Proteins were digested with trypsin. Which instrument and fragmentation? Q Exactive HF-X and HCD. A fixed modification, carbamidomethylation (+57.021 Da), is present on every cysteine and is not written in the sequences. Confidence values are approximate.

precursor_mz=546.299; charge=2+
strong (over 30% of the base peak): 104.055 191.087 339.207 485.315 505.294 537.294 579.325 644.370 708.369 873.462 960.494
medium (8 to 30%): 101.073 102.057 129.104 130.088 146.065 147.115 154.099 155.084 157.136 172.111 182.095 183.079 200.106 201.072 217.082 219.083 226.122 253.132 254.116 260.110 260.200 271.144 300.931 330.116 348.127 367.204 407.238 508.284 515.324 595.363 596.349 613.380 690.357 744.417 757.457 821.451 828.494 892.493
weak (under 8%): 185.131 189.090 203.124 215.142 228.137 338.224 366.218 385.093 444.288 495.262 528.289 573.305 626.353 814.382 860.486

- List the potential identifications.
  {"QAAIEATM(ox)LK": 0.99}

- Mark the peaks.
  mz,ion
101.073,a1
102.057,Imm-E
104.055,Imm-M
129.104,y1-H2O
130.088,y1-NH3
147.115,y1
157.136,internal AI-CO
172.111,a2
182.095,b2-H2O
183.079,b2-NH3
185.131,internal AI
200.106,b2
253.132,b3-H2O
254.116,b3-NH3
260.200,y2
271.144,b3
366.218,b4-H2O
367.204,b4-NH3
407.238,y3
444.288,y4-CH4SO
495.262,b5-H2O
508.284,y4
515.324,y5-CH4SO
537.294,precursor-H2O++
579.325,y5
644.370,y6-CH4SO
690.357,y6-H2O
708.369,y6
757.457,y7-CH4SO
814.382,b8-H2O
821.451,y7
828.494,y8-CH4SO
892.493,y8
Probable second peptide in the scan: MSEMQPQLK (2+), giving b2 219.083, b3 348.127, y4 485.315, y6 744.417, y7 873.462, y8 960.494